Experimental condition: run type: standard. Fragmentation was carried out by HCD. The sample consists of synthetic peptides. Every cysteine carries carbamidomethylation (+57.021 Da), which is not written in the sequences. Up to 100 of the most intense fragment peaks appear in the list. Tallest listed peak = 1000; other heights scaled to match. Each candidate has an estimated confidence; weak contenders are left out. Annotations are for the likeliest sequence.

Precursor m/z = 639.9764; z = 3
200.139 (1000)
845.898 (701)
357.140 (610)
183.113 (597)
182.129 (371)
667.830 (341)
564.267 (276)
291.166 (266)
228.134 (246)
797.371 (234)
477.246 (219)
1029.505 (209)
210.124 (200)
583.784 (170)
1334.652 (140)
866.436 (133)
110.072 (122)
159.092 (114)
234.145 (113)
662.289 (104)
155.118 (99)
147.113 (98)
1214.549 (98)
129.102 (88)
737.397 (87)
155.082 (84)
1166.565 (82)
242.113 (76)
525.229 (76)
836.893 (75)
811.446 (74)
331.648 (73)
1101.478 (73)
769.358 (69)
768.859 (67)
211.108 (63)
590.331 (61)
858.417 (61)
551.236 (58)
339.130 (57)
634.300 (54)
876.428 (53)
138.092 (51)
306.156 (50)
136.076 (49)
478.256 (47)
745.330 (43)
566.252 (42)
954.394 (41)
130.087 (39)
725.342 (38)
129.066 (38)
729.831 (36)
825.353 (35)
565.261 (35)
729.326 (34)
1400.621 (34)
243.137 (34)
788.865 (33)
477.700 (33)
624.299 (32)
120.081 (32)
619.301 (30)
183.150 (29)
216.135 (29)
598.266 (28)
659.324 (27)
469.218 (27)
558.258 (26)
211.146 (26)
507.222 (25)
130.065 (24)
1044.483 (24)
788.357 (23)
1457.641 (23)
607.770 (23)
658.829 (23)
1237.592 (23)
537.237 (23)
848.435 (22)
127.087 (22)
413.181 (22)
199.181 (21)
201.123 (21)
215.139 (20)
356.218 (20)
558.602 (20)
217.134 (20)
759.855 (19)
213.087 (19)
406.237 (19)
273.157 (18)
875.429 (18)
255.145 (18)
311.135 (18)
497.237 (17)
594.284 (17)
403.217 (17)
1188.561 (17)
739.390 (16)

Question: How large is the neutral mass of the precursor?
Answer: The m/z less the proton mass (1.00728), all multiplied by 3, is 1916.907 Da.

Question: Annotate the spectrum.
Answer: y1 at 147.113 | y2 at 234.145 | y3 at 291.166 | y4 at 477.246 | y5 at 590.331 | y6 at 737.397 | y7 at 866.436 | y8 at 1029.505 | y9 at 1166.565 | y9 2+ at 583.784 | y10 at 1237.592 | y10 2+ at 619.301 | y11 at 1334.652 | y11 2+ at 667.830 | y12 2+ at 725.342 | y13 2+ at 768.859 | y14 2+ at 797.371 | y15 2+ at 845.898 | y15 3+ at 564.267 | b2 at 228.134 | y1-H2O at 129.102 | y1-NH3 at 130.087 | y2-H2O at 216.135 | y3-H2O at 273.157 | y7-H2O at 848.435 | y11-H2O 2+ at 658.829 | y13-H2O 2+ at 759.855 | y14-NH3 2+ at 788.865 | y15-H2O 2+ at 836.893 | b2-H2O at 210.124 | b2-NH3 at 211.108 | b6-H2O at 566.252 | a2 at 200.139 | prec-NH3 3+ at 634.300 | int PG-CO at 127.087 | int PG at 155.082 | int DP at 213.087 | int PGS at 242.113 | int PAH at 306.156 | int PGSD at 357.140 | int PAHY at 469.218 | int PGSDPA at 525.229 | int PAHYE at 598.266 | int PAHYEF at 745.330 | immonium H at 110.072 | immonium F at 120.081 | immonium Y at 136.076 | immonium W at 159.092 | y13 2+ iso1 at 769.358

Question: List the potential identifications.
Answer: QVPGSDPAHYEFLWGSK
Match confidence: 99%